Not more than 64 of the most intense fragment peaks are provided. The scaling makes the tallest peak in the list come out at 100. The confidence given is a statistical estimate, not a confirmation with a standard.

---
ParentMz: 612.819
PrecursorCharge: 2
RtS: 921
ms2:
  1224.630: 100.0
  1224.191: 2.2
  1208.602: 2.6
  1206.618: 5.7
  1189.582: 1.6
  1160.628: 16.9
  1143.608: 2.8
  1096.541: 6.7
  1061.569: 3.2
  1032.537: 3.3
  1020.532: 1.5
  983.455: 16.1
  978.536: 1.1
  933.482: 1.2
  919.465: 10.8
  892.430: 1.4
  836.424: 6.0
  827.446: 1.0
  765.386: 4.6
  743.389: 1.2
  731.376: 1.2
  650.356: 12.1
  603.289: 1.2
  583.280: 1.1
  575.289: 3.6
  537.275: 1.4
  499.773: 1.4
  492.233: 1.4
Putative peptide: KIM[Oxidation]ADIRAQY (prob. 0.99)
Modified residues: oxidation on M3; Intensity explained: 78%; Bonds covered: 6 of 9; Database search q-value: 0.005; Protein match: Keratin, type I cytoskeletal 18 (KRT18, P05783); Organism: Homo sapiens; Order not shown by the fragments: R7-Y10
Fragment matches:
ion	m/z
y8(2+)	492.233
y4	537.275
b5	575.289
y5	650.356
y6	765.386
b7-NH3	827.446
y7	836.424
y8-CH4SO	919.465
y8	983.455
y9-CH4SO	1032.537
y9	1096.541
precursor	1224.630

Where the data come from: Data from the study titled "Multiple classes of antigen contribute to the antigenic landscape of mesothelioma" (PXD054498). The biological source of the sample is Homo sapiens. The study maps the HLA class I immunopeptidome of mesothelioma to find candidate vaccine antigens such as cancer-testis antigens, endogenous retrovirus peptides and modified peptides. This deposit holds four pleural effusion cell samples, one per patient with epithelioid mesothelioma, each analysed once; there is no control group. Sample details: material: pleural effusion cells; clinical group: epithelioid malignant pleural mesothelioma; extract: HLA class I peptides (W6/32 immunoprecipitation). These peptides were analyzed without prior protease digestion. Spectrometer: Bruker Daltonics timsTOF series.